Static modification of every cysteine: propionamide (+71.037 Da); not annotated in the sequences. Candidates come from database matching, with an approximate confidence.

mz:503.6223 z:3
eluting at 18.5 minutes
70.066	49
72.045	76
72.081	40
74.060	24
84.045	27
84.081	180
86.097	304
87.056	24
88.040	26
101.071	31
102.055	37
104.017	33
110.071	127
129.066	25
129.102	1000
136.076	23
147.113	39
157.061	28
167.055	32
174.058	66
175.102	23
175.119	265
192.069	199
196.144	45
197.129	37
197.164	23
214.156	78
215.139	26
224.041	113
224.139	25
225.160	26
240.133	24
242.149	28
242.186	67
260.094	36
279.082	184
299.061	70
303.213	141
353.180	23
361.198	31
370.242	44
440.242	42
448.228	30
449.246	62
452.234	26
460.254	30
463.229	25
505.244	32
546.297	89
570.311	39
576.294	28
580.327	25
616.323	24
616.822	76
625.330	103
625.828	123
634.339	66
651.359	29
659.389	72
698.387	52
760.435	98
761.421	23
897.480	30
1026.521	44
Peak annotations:
y1 +R 175.119
y2 +K 303.213
y4 +NE 546.297
y6 +TL 760.435
y7 +H 897.480
y7++ 449.246
y8 +E 1026.521
y9++ +I 570.311
y10++ +Q 634.339
y11++ +K 698.387
b2 +LK 242.186
b3 +Q 370.242
y7-H2O++ 440.242
y10-H2O++ 625.330
y10-NH3++ 625.828
b2-NH3 225.160
immonium T 74.060
immonium E-H2O 84.045
immonium K-NH3 84.081
immonium L/I 86.097
immonium N 87.056
immonium Q 101.071
immonium E 102.055
immonium H 110.071
Candidates:
1) LKQIEHTLNEKR, confident
Calculated mass: 1507.8471 Da; Intensity explained: 42%; Cleavages seen: 9 of 11; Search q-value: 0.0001; Measured neutral mass: 1507.845 Da

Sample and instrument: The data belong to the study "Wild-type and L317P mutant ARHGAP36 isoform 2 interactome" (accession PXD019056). The sample was obtained from Mus musculus. Recorded for this sample: strain: NIH-3T3; material: fibroblast cells; treatment: retroviral transduction of ARHGAP36-LAP; time: 24 hours after transduction; medium: DMEM with 10% calf serum; extract: LAP tandem affinity purification (anti-GFP and S-protein beads), on-bead digest. The proteins had been digested by trypsin.